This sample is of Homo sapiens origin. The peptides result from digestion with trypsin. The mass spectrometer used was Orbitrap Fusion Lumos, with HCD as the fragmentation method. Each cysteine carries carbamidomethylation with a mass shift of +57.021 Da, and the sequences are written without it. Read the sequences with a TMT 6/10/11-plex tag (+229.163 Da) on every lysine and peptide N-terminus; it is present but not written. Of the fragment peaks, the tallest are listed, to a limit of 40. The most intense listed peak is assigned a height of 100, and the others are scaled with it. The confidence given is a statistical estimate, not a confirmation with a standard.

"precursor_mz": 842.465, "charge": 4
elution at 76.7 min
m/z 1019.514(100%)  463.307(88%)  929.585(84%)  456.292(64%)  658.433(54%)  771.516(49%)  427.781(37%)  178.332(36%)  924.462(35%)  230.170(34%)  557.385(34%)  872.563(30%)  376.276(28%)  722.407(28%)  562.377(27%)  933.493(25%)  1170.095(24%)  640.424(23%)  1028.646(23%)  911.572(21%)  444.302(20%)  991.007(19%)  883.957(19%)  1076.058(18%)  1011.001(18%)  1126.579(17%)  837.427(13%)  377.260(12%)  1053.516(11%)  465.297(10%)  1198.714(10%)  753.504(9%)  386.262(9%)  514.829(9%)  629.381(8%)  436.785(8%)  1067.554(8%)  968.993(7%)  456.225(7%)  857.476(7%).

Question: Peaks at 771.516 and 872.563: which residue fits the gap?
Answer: The distance between the peaks is 101.047, which fits the residue mass of threonine (T), 101.048.

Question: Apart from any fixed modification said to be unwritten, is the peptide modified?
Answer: No, none.

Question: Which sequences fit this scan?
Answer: TILTLTGVSTLGDVKNNQESDCVSK (confidence 0.99)

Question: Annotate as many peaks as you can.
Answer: 230.17: whole tag, 376.28: y1, 444.30: b2, 463.31: y2, 557.39: b3, 562.38: y3, 629.38: int GDVK, 640.42: b4-H2O, 658.43: b4, 722.41: y4, 753.50: b5-H2O, 771.52: b5, 837.43: y5, 872.56: b6, 883.96: y11^2, 911.57: b7-H2O, 924.46: y6, 929.59: b7, 933.49: y12^2, 991.01: y13^2, 1011.00: y14-NH3^2, 1019.51: y14^2, 1028.65: b8, 1053.52: y7, 1067.55: y15-NH3^2, 1076.06: y15^2, 1126.58: y16^2, 1170.10: y17^2, 1198.71: b10-H2O

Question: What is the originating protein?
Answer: Glycerol-3-phosphate phosphatase (PGP, A6NDG6), residues 276 to 300.

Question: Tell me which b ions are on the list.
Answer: b2, b3, b4, b5, b6, b7 and b8.

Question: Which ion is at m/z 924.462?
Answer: Ion y6 is the peak at m/z 924.462: the last 6 residues (SDCVSK), charge 1+.